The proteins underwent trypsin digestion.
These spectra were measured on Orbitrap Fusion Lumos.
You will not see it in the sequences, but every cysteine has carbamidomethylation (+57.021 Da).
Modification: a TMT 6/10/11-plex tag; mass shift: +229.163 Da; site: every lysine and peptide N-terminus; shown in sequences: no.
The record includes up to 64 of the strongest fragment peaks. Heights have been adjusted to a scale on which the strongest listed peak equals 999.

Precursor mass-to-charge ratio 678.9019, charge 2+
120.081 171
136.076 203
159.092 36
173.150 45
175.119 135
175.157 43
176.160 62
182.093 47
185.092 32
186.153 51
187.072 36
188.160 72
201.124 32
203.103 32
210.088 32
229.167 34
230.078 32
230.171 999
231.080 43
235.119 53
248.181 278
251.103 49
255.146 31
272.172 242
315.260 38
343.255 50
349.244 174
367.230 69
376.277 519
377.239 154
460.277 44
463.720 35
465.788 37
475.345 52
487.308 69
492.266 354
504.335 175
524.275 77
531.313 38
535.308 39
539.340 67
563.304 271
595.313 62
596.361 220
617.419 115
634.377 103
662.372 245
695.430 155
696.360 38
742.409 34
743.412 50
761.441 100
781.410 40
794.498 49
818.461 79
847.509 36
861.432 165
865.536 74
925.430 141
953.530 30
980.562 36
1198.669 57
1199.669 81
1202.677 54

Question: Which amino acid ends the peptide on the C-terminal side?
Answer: Lysine, written K.

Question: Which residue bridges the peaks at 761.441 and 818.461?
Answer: They sit 57.020 apart, and that matches glycine (G) (residue mass 57.021).

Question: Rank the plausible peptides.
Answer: FDAVVGYK, near certain

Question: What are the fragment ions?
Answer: 120.081 = immonium F, 136.076 = immonium Y, 187.072 = internal DA, 230.171 = intact tag, 349.244 = a1, 376.277 = y1, 377.239 = b1, 492.266 = b2, 535.308 = a3, 539.340 = y2, 563.304 = b3, 596.361 = y3, 634.377 = a4, 662.372 = b4, 695.430 = y4, 761.441 = b5, 794.498 = y5, 818.461 = b6, 865.536 = y6, 980.562 = y7
Likely also present: FM(ox)ATNDLM(ox)TELQK (3+), giving 504.335 = y2, 524.275 = b2, 595.313 = b3, 617.419 = y3, 696.360 = b4, 847.509 = y5, 925.430 = b6